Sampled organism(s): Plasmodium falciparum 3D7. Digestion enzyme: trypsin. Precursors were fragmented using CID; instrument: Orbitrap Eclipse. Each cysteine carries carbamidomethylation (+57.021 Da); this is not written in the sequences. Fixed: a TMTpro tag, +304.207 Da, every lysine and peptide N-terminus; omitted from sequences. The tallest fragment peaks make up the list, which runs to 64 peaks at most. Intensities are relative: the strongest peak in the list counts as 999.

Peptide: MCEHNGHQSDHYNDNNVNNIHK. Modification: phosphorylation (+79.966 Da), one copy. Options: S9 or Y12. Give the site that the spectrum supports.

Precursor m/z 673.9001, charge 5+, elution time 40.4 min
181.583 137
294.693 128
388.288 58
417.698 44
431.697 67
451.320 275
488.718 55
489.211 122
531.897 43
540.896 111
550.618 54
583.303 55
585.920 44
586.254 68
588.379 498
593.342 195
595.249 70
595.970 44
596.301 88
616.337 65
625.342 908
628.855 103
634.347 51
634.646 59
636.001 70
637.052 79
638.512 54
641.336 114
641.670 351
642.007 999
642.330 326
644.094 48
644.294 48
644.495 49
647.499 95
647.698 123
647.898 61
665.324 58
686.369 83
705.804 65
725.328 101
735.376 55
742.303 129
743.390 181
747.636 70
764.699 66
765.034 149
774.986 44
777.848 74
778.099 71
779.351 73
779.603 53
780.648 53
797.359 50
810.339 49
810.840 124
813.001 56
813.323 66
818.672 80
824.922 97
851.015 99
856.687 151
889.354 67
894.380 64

The modification lies on S9, hence MCEHNGHQS(+79.97)DHYNDNNVNNIHK. Supporting ion data: y12 3+ at 595.970 and y11 2+ at 824.922. Fit: S9, not Y12.

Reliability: good
Next best: MCEHNGHQSDHY(+79.97)NDNNVNNIHK, speculative
Annotated peaks, assuming the first: y2 588.38 | y1 451.32 | y10 2+ 743.39 | y2 2+ 294.69 | y8 2+ 628.86 | b3 725.33 | y11 2+ 824.92 | y12 3+ iso1 596.30 | y9 2+ 686.37 | b4 2+ 431.70 | b5 2+ 488.72 | y17 3+ 797.36 | b11-H3PO4 2+ 810.34 | y12 3+ 595.97